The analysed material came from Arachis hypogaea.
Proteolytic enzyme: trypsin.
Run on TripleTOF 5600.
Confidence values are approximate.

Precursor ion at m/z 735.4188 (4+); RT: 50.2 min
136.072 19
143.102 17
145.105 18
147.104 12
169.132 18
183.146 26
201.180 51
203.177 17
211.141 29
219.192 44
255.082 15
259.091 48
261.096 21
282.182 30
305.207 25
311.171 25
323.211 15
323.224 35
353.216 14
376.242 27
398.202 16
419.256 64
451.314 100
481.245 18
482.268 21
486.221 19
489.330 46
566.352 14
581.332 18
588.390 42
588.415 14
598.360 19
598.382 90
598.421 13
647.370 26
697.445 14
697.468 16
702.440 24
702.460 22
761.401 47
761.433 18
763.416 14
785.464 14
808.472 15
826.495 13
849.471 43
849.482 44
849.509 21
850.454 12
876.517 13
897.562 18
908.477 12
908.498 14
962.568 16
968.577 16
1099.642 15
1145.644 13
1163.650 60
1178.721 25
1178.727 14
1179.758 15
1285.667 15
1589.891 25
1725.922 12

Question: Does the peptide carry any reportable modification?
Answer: Yes; an iTRAQ 8-plex tag on the N-terminus, oxidation on M5 and an iTRAQ 8-plex tag on K22.

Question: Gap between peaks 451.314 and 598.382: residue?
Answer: Gap 147.068: phenylalanine (F), residue mass 147.068.

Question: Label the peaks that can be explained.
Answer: 451.314 y1; 598.382 y2; 697.445 y3; 826.495 y4; 968.577 y6; 1178.721 y8; 376.242 b1; 489.330 b2; 588.390 b3; 702.440 b4; 849.482 b5; 962.568 b6; 1163.650 b8; 808.472 y4-H2O; 581.332 y8-NH3++; 1099.642 b8-CH4SO; 1145.644 b8-H2O; 282.182 internal-PIA; 311.171 internal-NPV; 353.216 internal-PIAA; 398.202 internal-SNPV

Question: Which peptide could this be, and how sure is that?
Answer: (+304.21)-ALVNM(+15.99)ISNPVNSTVPIAAEVFK(+304.21), secure

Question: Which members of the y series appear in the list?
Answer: y1, y2, y3, y4, y6 and y8.

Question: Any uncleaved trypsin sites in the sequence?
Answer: No missed cleavages.

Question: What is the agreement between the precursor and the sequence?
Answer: We calculate m/z 735.4187, so the error is +0.1 ppm.